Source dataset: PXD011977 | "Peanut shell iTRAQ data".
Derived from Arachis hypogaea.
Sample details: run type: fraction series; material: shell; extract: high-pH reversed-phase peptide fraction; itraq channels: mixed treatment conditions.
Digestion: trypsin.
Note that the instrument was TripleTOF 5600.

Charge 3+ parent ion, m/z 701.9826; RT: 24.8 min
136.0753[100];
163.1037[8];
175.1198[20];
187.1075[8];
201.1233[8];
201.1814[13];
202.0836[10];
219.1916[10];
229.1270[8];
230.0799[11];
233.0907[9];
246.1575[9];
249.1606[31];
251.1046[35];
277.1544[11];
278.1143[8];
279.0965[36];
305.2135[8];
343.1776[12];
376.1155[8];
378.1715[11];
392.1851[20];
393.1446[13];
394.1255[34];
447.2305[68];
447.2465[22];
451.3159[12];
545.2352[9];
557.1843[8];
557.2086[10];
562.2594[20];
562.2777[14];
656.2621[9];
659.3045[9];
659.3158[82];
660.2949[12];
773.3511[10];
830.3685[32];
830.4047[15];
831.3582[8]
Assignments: 136.0753 (immonium Y), 175.1198 (y1), 202.0836 (internal SN), 229.1270 (y2-NH3), 230.0799 (internal ND), 246.1575 (y2), 249.1606 (a2), 251.1046 (internal YD-CO), 277.1544 (b2), 278.1143 (internal YN), 279.0965 (internal YD), 343.1776 (y3-NH3), 378.1715 (y7-H2O^2), 392.1851 (b3), 393.1446 (internal YND), 394.1255 (internal DYD), 447.2305 (y4), 545.2352 (y5-NH3), 562.2594 (y5), 659.3045 (y12-H2O^2), 659.3158 (y6), 773.3511 (y7), 830.3685 (y8)
Putative peptide: IYDYDVYNDLGNPDSNAR, 99%
Mods: none | Elemental formula: C91H130N24O34 | Calculated mass: 2102.9181 Da | Error: +3.7 ppm | Order taken from the database: I1-Y2, Y4-L10, S15-N16